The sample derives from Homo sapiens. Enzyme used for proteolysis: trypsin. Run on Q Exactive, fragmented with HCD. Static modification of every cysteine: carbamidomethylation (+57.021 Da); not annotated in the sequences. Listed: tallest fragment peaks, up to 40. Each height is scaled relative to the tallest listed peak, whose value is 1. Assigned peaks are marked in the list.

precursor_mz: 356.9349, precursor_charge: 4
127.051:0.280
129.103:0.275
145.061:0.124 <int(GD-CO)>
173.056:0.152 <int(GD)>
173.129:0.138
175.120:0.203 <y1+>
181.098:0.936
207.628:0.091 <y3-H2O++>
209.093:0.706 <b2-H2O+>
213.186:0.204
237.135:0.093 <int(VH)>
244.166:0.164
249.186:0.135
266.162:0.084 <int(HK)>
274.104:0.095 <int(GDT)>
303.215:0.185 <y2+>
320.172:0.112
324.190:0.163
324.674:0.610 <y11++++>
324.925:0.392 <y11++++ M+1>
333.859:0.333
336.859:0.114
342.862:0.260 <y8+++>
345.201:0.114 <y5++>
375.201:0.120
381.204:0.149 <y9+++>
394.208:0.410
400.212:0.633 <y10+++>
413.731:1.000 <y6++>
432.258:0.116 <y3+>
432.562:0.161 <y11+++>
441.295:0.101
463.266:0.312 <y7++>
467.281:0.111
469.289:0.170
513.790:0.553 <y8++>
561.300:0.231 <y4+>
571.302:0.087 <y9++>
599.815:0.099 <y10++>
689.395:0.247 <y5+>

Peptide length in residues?
12 amino acid residues.

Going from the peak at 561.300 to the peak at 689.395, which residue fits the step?
That is a gap of 128.095, so it matches lysine (K) (residue mass 128.095).

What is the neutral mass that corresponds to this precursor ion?
Mass (neutral) 1423.710 Da, computed as (m/z − 1.00728) × 4.

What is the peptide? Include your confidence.
EPGDTVHKEEKR (confident, 99%)